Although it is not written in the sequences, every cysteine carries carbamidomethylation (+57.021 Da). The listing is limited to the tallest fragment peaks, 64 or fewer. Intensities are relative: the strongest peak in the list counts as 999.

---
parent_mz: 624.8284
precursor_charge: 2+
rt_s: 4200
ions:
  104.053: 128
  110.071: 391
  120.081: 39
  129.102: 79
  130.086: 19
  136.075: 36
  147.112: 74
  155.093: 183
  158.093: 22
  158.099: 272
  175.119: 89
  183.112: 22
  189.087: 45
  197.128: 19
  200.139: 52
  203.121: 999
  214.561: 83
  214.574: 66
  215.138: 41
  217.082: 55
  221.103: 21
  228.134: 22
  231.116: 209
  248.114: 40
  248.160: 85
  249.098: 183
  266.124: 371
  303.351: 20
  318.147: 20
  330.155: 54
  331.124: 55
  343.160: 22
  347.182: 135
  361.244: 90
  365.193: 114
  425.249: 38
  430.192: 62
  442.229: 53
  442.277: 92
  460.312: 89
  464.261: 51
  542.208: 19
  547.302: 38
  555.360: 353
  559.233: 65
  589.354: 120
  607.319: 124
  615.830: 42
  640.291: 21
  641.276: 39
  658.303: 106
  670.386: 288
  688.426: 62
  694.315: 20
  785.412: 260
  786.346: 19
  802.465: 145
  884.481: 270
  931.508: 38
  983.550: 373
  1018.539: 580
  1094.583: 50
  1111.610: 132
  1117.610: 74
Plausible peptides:
1. MVSENVEVITK	secure, 99%
Mods: none
Precursor mass error: -0.7 ppm
Bonds covered: 10 of 10
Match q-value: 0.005
Precursor neutral mass: 1247.642 Da
Cleavage: one end was not made by the enzyme
Peak identities:
- 203.121: a2+
- 1018.539: y9+
- 231.116: b2+
- 802.465: y7+
- 104.053: M immonium
- 589.354: y5+
- 361.244: y3+
- 460.312: y4+
- 248.160: y2+
- 129.102: y1-H2O+
- 1117.610: y10+
- 147.112: y1+
- 430.192: int(VSEN)
- 688.426: y6+
- 331.124: int(SEN)
- 442.229: int(NVEV)
- 931.508: y8+
- 343.160: int(ENV)
- 318.147: b3+
- 130.086: y1-NH3+

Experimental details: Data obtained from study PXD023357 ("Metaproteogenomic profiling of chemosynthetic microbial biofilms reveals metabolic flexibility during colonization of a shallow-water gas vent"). For digestion, trypsin was used.